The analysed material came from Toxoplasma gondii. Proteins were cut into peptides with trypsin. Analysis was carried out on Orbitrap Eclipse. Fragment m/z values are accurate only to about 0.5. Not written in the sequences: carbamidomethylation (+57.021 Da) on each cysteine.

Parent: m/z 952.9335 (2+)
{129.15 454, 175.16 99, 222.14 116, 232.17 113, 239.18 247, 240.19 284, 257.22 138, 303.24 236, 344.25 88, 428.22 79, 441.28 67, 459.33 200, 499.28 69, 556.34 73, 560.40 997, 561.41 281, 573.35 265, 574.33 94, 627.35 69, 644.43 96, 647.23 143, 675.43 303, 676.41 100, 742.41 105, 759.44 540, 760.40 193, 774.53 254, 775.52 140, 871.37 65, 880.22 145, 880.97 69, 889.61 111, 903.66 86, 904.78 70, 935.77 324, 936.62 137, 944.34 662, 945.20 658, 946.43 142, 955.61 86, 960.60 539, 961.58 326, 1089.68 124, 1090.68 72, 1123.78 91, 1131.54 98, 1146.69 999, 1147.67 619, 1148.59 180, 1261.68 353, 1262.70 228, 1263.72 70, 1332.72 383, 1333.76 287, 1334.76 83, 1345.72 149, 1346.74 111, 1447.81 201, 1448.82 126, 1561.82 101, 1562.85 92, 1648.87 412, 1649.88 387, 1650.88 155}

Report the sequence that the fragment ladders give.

A precursor at m/z 952.9335 with charge 2+ means a neutral mass of 1903.852 Da.

In the y series, reading runs from the C-terminus and begins at water plus a proton (19.018):
y1 175.16: +156.14 = R
y2 232.17: +57.01 = G
y3 303.24: +71.07 = A
y? 459.33: +156.09 = possibly R, or G + V
y? 560.40: +101.07 = T
y? 675.43: +115.03 = D
y? 774.53: +99.10 = V
y? 903.66: +129.13 = E
y? 960.60: +56.94 = G
y? 1089.68: +129.08 = E
y? 1146.69: +57.01 = G
y? 1261.68: +114.99 = D
y? 1332.72: +71.04 = A
y? 1447.81: +115.09 = D
y? 1561.82: +114.01 = N
y? 1648.87: +87.05 = S
Mass difference, last y ion to MH+: 255.99 = a gap consistent with K/Q + K/Q

b series, read from the N-terminus, beginning at a proton (1.007):
b2 257.22: +256.21 = a gap consistent with K/Q + K/Q
b3 344.25: +87.03 = S
b5 573.35: +229.10 = possibly D + N, or K/Q + T
b6 644.43: +71.08 = A
b7 759.44: +115.01 = D
b? 1131.54: +372.10 = a gap consistent with W + W
b? 1345.72: +214.18 = possibly D + V, or L/I + T

The steps fix [256.21]SNDADGEGEVDT[156.09]AGR, where a mass stands for residues that they leave open.

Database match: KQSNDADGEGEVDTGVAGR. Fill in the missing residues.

256.21 Da is KQ, whose residues add up to 256.154.
156.09 Da is GV, whose residues add up to 156.090.
Its calculated mass is 1903.851 Da, and the precursor gives 1903.852.

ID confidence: almost certain, 99%
Marked peaks: 175.16 [y1 +R] | 232.17 [y2 +G] | 303.24 [y3 +A] | 459.33 [y5 +GV] | 560.40 [y6 +T] | 675.43 [y7 +D] | 774.53 [y8 +V] | 903.66 [y9 +E] | 960.60 [y10 +G] | 1089.68 [y11 +E] | 1146.69 [y12 +G] | 1261.68 [y13 +D] | 1332.72 [y14 +A] | 1447.81 [y15 +D] | 1561.82 [y16 +N] | 1648.87 [y17 +S] | 257.22 [b2 +KQ] | 344.25 [b3 +S] | 573.35 [b5 +ND] | 644.43 [b6 +A] | 759.44 [b7 +D] | 1131.54 [b11] | 1345.72 [b13 +VD] | 880.22 [y18-H2O^2+] | 239.18 [b2-H2O] | 240.19 [b2-NH3] | 441.28 [b4-NH3] | 556.34 [b5-NH3] | 627.35 [b6-NH3] | 742.41 [b7-NH3] | 944.34 [parent-H2O^2+] | 561.41 [y6 13C] | 574.33 [b5 13C] | 676.41 [y7 13C] | 760.40 [b7 13C] | 775.52 [y8 13C] | 961.58 [y10 13C] | 1090.68 [y11 13C] | 1147.67 [y12 13C] | 1262.70 [y13 13C] | 1333.76 [y14 13C] | 1346.74 [b13 13C] | 1448.82 [y15 13C] | 1562.85 [y16 13C] | 1649.88 [y17 13C]